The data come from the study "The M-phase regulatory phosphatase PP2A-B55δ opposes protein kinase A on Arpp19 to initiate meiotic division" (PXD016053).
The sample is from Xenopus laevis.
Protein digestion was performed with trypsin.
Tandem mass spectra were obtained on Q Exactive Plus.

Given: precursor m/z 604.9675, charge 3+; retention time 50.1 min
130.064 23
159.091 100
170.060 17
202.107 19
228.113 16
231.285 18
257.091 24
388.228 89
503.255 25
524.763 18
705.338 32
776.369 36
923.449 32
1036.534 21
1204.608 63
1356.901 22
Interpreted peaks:
y4 388.228
y5 503.255
y7 705.338
y8 776.369
y12 1204.608
imm. W 159.091
Peptide: WSPTHPALFACVDGVGR
Probability correct: 90%
Modifications: none | Chemical formula: C82H121N23O22S | Precursor mass error: +1.6 ppm | Matched intensity: 62% | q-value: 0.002 | Precursor neutral mass: 1811.881 Da